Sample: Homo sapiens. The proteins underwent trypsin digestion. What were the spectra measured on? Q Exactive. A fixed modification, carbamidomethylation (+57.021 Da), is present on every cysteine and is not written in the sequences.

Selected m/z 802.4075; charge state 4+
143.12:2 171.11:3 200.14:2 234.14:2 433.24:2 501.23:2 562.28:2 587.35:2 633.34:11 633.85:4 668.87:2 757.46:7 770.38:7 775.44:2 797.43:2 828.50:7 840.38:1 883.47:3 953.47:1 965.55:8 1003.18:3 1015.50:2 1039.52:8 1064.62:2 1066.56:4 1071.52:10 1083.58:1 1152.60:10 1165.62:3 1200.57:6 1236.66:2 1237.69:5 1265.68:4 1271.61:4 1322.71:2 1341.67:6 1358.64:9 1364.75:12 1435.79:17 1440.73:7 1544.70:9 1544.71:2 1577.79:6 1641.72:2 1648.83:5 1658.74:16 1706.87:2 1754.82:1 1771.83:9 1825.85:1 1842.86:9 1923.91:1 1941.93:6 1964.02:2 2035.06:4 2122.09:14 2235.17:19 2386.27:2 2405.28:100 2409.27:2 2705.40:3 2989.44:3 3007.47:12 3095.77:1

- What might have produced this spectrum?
  AKDADLRPGDIIVAINGESAEGMLHAEAQSK (0.99)

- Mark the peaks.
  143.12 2 int(VA-CO)
171.11 3 int(VA)
200.14 2 b2
234.14 2 y2
433.24 2 y4
501.23 2 b5
562.28 2 y5
587.35 2 none
633.34 11 none
633.85 4 none
668.87 2 none
757.46 7 none
770.38 7 y7
775.44 2 none
797.43 2 none
828.50 7 none
840.38 1 none
883.47 3 y8
953.47 1 none
965.55 8 none
1003.18 3 none
1015.50 2 none
1039.52 8 b10
1064.62 2 none
1066.56 4 none
1071.52 10 y10
1083.58 1 none
1152.60 10 b11
1165.62 3 none
1200.57 6 y11
1236.66 2 none
1237.69 5 a12
1265.68 4 b12
1271.61 4 y12
1322.71 2 none
1341.67 6 none
1358.64 9 y13
1364.75 12 b13
1435.79 17 b14
1440.73 7 none
1544.70 9 y15
1544.71 2 none
1577.79 6 none
1641.72 2 y16-NH3
1648.83 5 none
1658.74 16 y16
1706.87 2 none
1754.82 1 none
1771.83 9 y17
1825.85 1 y18-NH3
1842.86 9 y18
1923.91 1 y19-H2O
1941.93 6 y19
1964.02 2 none
2035.06 4 none
2122.09 14 none
2235.17 19 none
2386.27 2 none
2405.28 100 none
2409.27 2 none
2705.40 3 none
2989.44 3 y29-H2O
3007.47 12 y29
3095.77 1 none

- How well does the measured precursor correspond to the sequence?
  The deviation from the calculated m/z of 802.4082 is -0.9 ppm.